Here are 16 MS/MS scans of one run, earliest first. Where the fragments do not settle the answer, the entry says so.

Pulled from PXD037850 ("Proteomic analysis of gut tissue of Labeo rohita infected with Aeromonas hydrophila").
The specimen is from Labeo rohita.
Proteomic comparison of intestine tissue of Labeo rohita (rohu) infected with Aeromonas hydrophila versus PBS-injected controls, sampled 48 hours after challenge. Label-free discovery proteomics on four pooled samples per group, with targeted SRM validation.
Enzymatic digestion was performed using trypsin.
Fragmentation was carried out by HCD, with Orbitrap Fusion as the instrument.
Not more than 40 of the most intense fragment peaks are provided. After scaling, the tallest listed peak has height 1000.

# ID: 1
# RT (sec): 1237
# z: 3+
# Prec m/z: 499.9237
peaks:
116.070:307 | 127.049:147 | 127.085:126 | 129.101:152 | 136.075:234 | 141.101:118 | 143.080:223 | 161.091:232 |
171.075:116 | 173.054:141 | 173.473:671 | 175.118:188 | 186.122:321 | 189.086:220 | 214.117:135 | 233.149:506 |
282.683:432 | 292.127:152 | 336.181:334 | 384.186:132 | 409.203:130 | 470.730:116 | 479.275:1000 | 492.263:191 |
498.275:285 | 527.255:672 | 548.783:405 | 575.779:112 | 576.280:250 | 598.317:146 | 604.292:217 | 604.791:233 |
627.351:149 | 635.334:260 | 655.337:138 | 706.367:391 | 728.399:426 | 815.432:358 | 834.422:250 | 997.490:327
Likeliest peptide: STNVVYQAHHVSR
Posterior probability: 0.99
Modified residues: none
Molecular formula: C64H100N22O20
Calculated mass: 1496.7484 Da
Explained intensity: 32%
Order taken from the database: S1-T2, H10-S12
Ion assignments: 136.075 = imm(Y), 161.091 = a2, 171.075 = b2-H2O, 175.118 = y1, 189.086 = b2, 384.186 = b4-H2O, 409.203 = y7-NH3(2+), 498.275 = y4, 548.783 = y9(2+), 598.317 = y10(2+), 635.334 = y5, 655.337 = y11(2+), 706.367 = y6, 834.422 = y7, 997.490 = y8

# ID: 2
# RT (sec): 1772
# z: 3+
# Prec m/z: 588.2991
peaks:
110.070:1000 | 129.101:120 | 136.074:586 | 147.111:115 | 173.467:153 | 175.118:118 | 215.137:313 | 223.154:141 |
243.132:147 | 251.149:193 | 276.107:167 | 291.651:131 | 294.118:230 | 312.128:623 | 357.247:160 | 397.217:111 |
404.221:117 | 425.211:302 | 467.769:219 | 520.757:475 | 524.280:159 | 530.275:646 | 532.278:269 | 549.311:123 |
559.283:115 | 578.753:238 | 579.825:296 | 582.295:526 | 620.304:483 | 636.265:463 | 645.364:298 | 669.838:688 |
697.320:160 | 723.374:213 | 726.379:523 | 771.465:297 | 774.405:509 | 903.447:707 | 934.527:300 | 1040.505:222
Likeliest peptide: SSHLVGAAHEELQQTR
Posterior probability: 0.99
Modified residues: none
Molecular formula: C73H119N25O26
Calculated mass: 1761.8758 Da
Explained intensity: 72%
Order taken from the database: G6-A8, Q14-T15
Ion assignments: 110.070 = imm(H), 175.118 = y1, 215.137 = int. EL-CO, 223.154 = int. HL-CO, 243.132 = int. EL, 251.149 = int. HL, 294.118 = b3-H2O, 312.128 = b3, 397.217 = a4, 404.221 = y3, 425.211 = b4, 520.757 = y8(2+), 524.280 = b5, 530.275 = y14(3+), 532.278 = y4, 559.283 = y15(3+), 582.295 = parent-H2O(3+), 620.304 = y11(2+), 645.364 = y5, 669.838 = y12(2+), 723.374 = b8, 726.379 = y13(2+), 774.405 = y6, 903.447 = y7, 1040.505 = y8

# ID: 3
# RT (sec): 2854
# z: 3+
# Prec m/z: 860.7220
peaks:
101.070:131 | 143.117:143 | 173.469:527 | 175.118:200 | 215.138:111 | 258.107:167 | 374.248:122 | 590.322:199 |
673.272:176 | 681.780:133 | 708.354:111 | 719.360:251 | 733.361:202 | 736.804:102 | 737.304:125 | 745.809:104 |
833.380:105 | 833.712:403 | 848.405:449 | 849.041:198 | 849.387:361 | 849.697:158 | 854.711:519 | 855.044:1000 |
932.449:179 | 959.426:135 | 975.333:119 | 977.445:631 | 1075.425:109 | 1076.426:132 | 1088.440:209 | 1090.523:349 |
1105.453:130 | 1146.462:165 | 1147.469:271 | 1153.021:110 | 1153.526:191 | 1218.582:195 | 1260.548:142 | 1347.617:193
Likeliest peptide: QM[+15.9949]EDDRNSLQEQLEEESEAKR
Posterior probability: 0.99
Modified residues: oxidation on M2
Molecular formula: C101H166N32O45S
Calculated mass: 2579.1406 Da
Explained intensity: 64%
Order taken from the database: Q1-M2, E3-L9, S17-E18, A19-K20
Ion assignments: 101.070 = a1, 175.118 = y1, 258.107 = int. QE, 374.248 = y3, 590.322 = y5, 673.272 = b11-NH3(2+), 681.780 = b11(2+), 719.360 = y6, 736.804 = b12-H2O(2+), 737.304 = b12-NH3(2+), 745.809 = b12(2+), 848.405 = y7, 854.711 = parent-H2O(3+), 855.044 = parent-NH3(3+), 959.426 = y8-H2O, 975.333 = b8-NH3, 977.445 = y8, 1088.440 = b9-NH3, 1090.523 = y9, 1105.453 = b9, 1153.021 = y19(2+), 1153.526 = y19(2+) 13C, 1218.582 = y10, 1347.617 = y11

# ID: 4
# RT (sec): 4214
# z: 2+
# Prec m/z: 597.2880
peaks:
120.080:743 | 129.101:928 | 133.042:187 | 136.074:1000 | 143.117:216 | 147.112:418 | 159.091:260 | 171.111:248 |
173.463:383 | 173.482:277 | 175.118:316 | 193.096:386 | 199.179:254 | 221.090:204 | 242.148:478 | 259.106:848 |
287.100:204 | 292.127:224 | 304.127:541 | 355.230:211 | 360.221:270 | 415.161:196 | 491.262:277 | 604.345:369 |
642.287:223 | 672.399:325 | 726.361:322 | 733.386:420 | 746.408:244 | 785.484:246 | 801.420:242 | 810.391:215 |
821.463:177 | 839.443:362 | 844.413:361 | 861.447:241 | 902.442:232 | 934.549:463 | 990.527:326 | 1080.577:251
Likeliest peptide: GYAFITFC[+57.0215]SK
Posterior probability: 0.90
Modified residues: carbamidomethylation on C8
Molecular formula: C56H80N12O15S
Calculated mass: 1192.5587 Da
Explained intensity: 32%
Order taken from the database: G1-Y2, F4-I5, T6-S9
Ion assignments: 120.080 = imm(F), 129.101 = y1-H2O, 133.042 = imm(C(cam)), 136.074 = imm(Y), 147.112 = y1, 193.096 = a2, 221.090 = b2, 292.127 = b3, 642.287 = y5, 902.442 = y7
Looks chimeric with: LGALLIDYSTK, 2+, precursor 597.34. Ions: 171.111 = b2, 242.148 = b3, 355.230 = b4, 726.361 = y6, 839.443 = y7

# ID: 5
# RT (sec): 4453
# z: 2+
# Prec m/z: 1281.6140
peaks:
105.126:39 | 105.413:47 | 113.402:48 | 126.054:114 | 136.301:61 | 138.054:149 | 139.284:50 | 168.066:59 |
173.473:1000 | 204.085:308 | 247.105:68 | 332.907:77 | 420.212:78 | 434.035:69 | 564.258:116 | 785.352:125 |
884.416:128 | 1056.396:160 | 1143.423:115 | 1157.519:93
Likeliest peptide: AHDGGIYAVSWSPDSTQLISASGDK
Posterior probability: 0.60
Ion assignments: 564.258 = y6, 785.352 = b8, 884.416 = b9, 1157.519 = b11

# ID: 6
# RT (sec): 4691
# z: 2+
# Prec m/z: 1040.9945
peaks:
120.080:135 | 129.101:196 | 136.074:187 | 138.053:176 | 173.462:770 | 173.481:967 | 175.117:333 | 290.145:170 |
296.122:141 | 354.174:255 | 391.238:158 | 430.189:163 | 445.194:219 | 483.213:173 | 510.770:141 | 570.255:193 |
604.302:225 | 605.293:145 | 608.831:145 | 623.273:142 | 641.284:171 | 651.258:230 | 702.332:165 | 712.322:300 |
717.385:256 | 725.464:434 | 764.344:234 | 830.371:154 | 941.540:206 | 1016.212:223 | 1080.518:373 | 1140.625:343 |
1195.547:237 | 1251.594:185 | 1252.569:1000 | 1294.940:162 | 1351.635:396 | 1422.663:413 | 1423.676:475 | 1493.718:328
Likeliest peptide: GTGGVDTAAVGDTFDISNLDR
Posterior probability: 0.99
Modified residues: none
Molecular formula: C86H137N25O35
Calculated mass: 2079.9709 Da
Explained intensity: 48%
Order taken from the database: G1-T7, T13-D15, S17-L19
Ion assignments: 120.080 = imm(F), 175.117 = y1, 290.145 = y2, 354.174 = b5-H2O, 430.189 = int. DISN, 570.255 = b7-H2O, 604.302 = y5, 641.284 = b8-H2O, 712.322 = b9-H2O, 717.385 = y6, 1080.518 = y9, 1195.547 = y10, 1252.569 = y11, 1351.635 = y12, 1422.663 = y13, 1423.676 = y13 13C, 1493.718 = y14

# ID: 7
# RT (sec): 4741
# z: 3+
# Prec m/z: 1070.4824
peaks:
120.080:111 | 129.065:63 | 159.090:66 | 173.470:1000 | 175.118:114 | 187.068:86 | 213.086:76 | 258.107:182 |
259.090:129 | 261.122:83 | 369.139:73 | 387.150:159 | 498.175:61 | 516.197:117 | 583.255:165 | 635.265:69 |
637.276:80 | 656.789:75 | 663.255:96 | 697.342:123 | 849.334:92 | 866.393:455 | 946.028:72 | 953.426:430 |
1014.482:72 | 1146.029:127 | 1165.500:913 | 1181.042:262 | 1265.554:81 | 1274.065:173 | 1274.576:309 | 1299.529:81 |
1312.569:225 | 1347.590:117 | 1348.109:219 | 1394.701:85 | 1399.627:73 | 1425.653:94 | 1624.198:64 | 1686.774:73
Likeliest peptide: AGEEEFWANQHPQPYLFPDSPGGTSYER
Posterior probability: 0.90
Modified residues: none
Molecular formula: C145H197N37O47
Calculated mass: 3208.4163 Da
Explained intensity: 61%
Order taken from the database: A1-G2, E5-F6, A8-H11, P12-Y15, P18-D19, P21-E27
Ion assignments: 120.080 = imm(F), 129.065 = b2, 159.090 = imm(W), 175.118 = y1, 187.068 = int. GE, 213.086 = int. PD, 258.107 = b3, 259.090 = int. EE, 261.122 = int. PY, 369.139 = b4-H2O, 387.150 = b4, 498.175 = b5-H2O, 583.255 = y11(2+), 635.265 = a6, 656.789 = y12(2+), 663.255 = b6, 849.334 = b7, 866.393 = y8, 953.426 = y9, 1165.500 = y11, 1181.042 = y21(2+), 1265.554 = y22-NH3(2+), 1299.529 = b11, 1312.569 = y12, 1425.653 = y13

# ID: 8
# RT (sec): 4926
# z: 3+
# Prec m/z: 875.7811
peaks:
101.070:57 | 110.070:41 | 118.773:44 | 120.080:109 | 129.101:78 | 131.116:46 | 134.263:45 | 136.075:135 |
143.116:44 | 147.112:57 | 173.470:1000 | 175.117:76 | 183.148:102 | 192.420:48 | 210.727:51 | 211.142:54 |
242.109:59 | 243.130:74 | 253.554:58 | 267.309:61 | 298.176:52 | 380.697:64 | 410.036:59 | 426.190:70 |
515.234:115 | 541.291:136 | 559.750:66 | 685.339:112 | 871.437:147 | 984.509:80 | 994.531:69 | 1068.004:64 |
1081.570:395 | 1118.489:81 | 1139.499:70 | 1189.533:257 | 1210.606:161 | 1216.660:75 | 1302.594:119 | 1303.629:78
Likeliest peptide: LPDNVTYEEGALIEPLSVGIHAC[+57.0215]K
Posterior probability: 0.90
Modified residues: carbamidomethylation on C23
Molecular formula: C116H185N29O38S
Calculated mass: 2624.3156 Da
Explained intensity: 44%
Order taken from the database: L1-P2, D3-G10, P15-L16, S17-V18, G19-I20, H21-C23
Ion assignments: 110.070 = imm(H), 129.101 = y1-H2O, 136.075 = imm(Y), 147.112 = y1, 183.148 = a2, 211.142 = b2, 243.130 = int. IE, 298.176 = a3, 515.234 = y4, 541.291 = y10(2+), 685.339 = y6, 871.437 = y8, 1081.570 = y10, 1118.489 = b10, 1189.533 = b11, 1210.606 = y11

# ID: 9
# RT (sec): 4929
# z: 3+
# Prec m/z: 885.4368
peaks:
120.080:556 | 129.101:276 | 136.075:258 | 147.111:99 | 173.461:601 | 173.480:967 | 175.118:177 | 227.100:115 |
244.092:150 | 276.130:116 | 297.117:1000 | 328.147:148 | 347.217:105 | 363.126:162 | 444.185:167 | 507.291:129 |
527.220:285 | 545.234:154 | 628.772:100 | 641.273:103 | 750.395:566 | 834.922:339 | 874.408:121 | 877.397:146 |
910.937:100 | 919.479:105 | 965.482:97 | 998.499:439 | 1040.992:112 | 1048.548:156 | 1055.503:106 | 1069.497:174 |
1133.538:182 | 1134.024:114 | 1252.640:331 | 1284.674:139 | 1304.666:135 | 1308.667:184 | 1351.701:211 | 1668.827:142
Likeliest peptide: [-17.0265]-QGQFTNPETPGYVGFANLPNQVHR
Posterior probability: 0.90
Modified residues: cyclisation to pyroglutamate on the N-terminus
Molecular formula: C119H172N34O36
Calculated mass: 2653.2673 Da
Explained intensity: 56%
Order taken from the database: Q1-Q3, P7-T9, P10-Y12, G14-F15, A16-L18, P19-H23
Ion assignments: 120.080 = imm(F), 136.075 = imm(Y), 175.118 = y1, 227.100 = int. PE, 276.130 = int. QF, 297.117 = b3, 328.147 = int. PET, 444.185 = b4, 527.220 = b5-H2O, 545.234 = b5, 641.273 = b6-H2O, 750.395 = y6, 834.922 = y15(2+), 998.499 = y18(2+), 1048.548 = y9, 1055.503 = y19(2+), 1252.640 = y11, 1351.701 = y12, 1668.827 = y15

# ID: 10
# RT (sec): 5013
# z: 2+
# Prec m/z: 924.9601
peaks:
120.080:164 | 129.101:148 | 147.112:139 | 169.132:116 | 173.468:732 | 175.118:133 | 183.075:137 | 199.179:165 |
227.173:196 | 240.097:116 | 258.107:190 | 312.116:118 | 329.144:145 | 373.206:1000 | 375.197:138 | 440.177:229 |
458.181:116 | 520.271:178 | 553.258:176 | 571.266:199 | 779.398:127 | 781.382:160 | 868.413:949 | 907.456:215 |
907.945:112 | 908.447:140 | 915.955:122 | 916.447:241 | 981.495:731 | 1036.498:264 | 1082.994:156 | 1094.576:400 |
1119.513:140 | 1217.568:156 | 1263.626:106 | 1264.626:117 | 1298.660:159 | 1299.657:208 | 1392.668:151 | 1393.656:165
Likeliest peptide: QTNLENLEQAFSVAER
Posterior probability: 0.90
Modified residues: none
Molecular formula: C78H125N23O29
Calculated mass: 1847.9014 Da
Explained intensity: 19%
Order taken from the database: Q1-L4, N6-L7, A10-V13, A14-E15
Ion assignments: 120.080 = imm(F), 175.118 = y1, 375.197 = y3, 779.398 = y7, 907.456 = y8, 915.955 = parent-H2O(2+), 916.447 = parent-NH3(2+), 1036.498 = y9, 1263.626 = y11, 1264.626 = y11 13C, 1392.668 = y12

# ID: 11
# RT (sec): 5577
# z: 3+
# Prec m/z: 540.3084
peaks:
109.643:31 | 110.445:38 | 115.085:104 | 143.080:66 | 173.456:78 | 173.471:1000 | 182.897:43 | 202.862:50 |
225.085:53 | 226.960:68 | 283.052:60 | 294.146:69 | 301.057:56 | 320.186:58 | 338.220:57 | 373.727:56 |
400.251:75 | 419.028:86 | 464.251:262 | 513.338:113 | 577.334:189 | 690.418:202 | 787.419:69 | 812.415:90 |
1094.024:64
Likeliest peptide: AALSGSLETVILGLM[+15.9949]K
Posterior probability: 0.90
Modified residues: oxidation on M15
Molecular formula: C71H127N17O23S
Calculated mass: 1617.9011 Da
Explained intensity: 39%
Order taken from the database: L3-V10, G13-L14, M15-K16
Ion assignments: 115.085 = a2, 143.080 = b2, 294.146 = y2, 400.251 = y4-CH4SO, 464.251 = y4, 513.338 = y5-CH4SO, 577.334 = y5, 690.418 = y6, 812.415 = b9-H2O

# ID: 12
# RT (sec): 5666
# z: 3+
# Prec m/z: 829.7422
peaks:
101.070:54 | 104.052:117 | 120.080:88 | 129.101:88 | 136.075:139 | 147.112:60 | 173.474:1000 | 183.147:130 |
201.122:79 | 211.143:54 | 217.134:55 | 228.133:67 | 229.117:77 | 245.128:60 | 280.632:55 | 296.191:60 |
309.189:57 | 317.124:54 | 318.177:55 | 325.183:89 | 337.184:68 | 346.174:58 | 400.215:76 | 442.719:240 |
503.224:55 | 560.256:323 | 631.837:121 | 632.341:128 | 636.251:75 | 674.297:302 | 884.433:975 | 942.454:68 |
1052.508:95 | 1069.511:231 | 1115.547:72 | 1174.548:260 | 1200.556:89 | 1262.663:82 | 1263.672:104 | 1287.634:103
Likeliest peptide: GPTVLAEDYLDIMGQPINPQC[+57.0215]R
Posterior probability: 0.90
Modified residues: carbamidomethylation on C21
Molecular formula: C107H171N29O35S2
Calculated mass: 2486.1934 Da
Explained intensity: 61%
Order taken from the database: G1-D11, G14-Q15, P16-I17, P19-R22
Ion assignments: 101.070 = imm(Q), 104.052 = imm(M), 136.075 = imm(Y), 183.147 = int. PI-CO, 201.122 = int. TV, 211.143 = int. PI, 217.134 = int. IM-CO, 228.133 = a3, 229.117 = int. LD, 245.128 = int. IM, 280.632 = y4(2+), 317.124 = int. MGQ, 325.183 = int. PIN, 337.184 = b4-H2O, 442.719 = y7(2+), 560.256 = y4, 674.297 = y5, 884.433 = y7, 1069.511 = y9, 1174.548 = b11, 1200.556 = y10, 1287.634 = b12

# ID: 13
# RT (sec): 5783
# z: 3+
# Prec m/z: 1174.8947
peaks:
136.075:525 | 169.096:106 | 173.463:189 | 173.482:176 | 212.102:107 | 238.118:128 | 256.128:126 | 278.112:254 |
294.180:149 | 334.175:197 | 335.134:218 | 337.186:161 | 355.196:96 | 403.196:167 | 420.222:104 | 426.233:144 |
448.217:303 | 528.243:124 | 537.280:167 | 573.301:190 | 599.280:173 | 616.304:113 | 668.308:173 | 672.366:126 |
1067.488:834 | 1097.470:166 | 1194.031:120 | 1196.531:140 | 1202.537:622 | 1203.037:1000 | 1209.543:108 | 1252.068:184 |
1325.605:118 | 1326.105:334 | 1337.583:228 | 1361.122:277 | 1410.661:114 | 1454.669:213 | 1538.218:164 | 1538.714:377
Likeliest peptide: IGYNPASVAFVPISGWHGDNMLEPSTNMGWFK
Posterior probability: 0.90
Modified residues: none
Molecular formula: C162H232N40O45S2
Calculated mass: 3521.6537 Da
Explained intensity: 83%
Order taken from the database: I1-Y3, P5-A6, P12-I13, S14-L22, P24-M28, G29-W30, F31-K32
Ion assignments: 136.075 = imm(Y), 169.096 = int. PA, 212.102 = int. NP, 238.118 = int. PAS-H2O, 256.128 = int. PAS, 278.112 = int. YN, 294.180 = y2, 334.175 = b3, 335.134 = int. GYN, 355.196 = int. PASV, 420.222 = a4, 426.233 = int. PASVA, 448.217 = b4, 528.243 = b5-NH3, 537.280 = y4, 573.301 = int. PASVAF, 599.280 = b6-NH3, 616.304 = b6, 1067.488 = y9, 1097.470 = y19(2+), 1194.031 = y21-NH3(2+), 1196.531 = y10, 1202.537 = y21(2+), 1203.037 = y21(2+) 13C, 1252.068 = y22(2+), 1325.605 = y23(2+), 1326.105 = y23(2+) 13C, 1361.122 = y24(2+), 1410.661 = y25(2+), 1538.218 = y28(2+), 1538.714 = y28(2+) 13C

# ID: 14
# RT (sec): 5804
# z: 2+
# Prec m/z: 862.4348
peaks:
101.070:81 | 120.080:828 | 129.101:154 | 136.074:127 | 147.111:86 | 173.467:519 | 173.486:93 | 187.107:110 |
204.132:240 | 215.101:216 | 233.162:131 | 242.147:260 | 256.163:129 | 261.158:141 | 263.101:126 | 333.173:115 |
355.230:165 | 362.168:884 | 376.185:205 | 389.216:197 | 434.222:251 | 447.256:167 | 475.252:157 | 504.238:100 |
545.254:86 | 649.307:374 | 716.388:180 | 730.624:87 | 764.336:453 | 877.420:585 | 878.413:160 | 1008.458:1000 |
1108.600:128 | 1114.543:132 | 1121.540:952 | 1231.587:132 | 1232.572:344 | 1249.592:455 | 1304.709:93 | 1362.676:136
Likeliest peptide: VDFLQLMIDSQTEGK
Posterior probability: 0.99
Modified residues: none
Molecular formula: C75H122N18O26S
Calculated mass: 1722.8498 Da
Explained intensity: 86%
Order taken from the database: V1-D2, S10-Q11
Ion assignments: 101.070 = imm(Q), 120.080 = imm(F), 129.101 = y1-H2O, 147.111 = y1, 187.107 = a2, 204.132 = y2, 215.101 = b2, 233.162 = int. FL-CO, 242.147 = int. LQ, 261.158 = int. FL, 263.101 = int. DF, 333.173 = y3, 355.230 = int. LQL, 362.168 = b3, 376.185 = int. DFL, 389.216 = int. FLQ, 434.222 = y4, 447.256 = a4, 475.252 = b4, 504.238 = int. DFLQ, 545.254 = y5-NH3, 649.307 = y6, 716.388 = b6, 764.336 = y7, 877.420 = y8, 1008.458 = y9, 1121.540 = y10, 1231.587 = y11-H2O, 1232.572 = y11-NH3, 1249.592 = y11, 1362.676 = y12

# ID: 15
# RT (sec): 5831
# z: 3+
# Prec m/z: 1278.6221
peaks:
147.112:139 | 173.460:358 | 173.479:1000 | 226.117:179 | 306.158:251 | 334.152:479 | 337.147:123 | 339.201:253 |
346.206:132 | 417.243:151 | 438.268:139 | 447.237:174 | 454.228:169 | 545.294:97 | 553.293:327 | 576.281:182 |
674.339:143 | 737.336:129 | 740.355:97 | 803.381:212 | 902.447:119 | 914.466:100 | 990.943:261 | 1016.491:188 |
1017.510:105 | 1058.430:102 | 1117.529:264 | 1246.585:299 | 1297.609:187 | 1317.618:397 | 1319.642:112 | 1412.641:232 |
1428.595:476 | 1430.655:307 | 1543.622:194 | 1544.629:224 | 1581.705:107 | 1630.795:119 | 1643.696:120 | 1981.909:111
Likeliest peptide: AEAGTPAAASEELVDPAPVAADAVEALAETNVEEQAAQK
Posterior probability: 0.90
Modified residues: none
Molecular formula: C162H261N43O64
Calculated mass: 3832.8491 Da
Explained intensity: 37%
Order taken from the database: A1-A9, S10-V14, P16-V24, E25-L27, A37-Q38
Ion assignments: 147.112 = y1, 339.201 = int. APVA, 346.206 = y3, 417.243 = y4, 454.228 = int. PVAAD, 545.294 = y5, 674.339 = y6, 740.355 = b9, 803.381 = y7, 902.447 = y8, 1016.491 = y9, 1117.529 = y10, 1246.585 = y11, 1297.609 = b14, 1317.618 = y12, 1412.641 = b15, 1630.795 = y15

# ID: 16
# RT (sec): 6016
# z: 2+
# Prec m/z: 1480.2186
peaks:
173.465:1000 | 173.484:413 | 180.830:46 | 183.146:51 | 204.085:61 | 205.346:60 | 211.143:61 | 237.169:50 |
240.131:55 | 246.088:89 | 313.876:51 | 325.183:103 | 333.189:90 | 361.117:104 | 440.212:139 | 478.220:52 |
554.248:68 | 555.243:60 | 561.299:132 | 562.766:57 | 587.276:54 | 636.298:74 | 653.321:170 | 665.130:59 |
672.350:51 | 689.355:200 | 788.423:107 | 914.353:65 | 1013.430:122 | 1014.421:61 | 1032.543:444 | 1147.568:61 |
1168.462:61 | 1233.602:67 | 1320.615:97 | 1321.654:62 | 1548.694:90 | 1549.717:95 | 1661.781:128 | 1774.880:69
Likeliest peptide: NMDPLNDNVTALLNNSSNPFVQDLWK
Posterior probability: 0.90
Modified residues: none
Molecular formula: C129H199N35O43S
Calculated mass: 2958.4182 Da
Explained intensity: 41%
Order taken from the database: N1-M2, P4-N8, T10-A11, L12-S16, S17-N18, P19-F20, D23-L24, W25-K26
Ion assignments: 246.088 = b2, 325.183 = int. PLN, 333.189 = y2, 361.117 = b3, 440.212 = int. DPLN, 554.248 = int. PLNDN, 561.299 = y4, 587.276 = int. PFVQD, 653.321 = int. PLNDNV, 689.355 = y5, 788.423 = y6, 914.353 = b8, 1013.430 = b9, 1032.543 = y8, 1233.602 = y10, 1774.880 = y15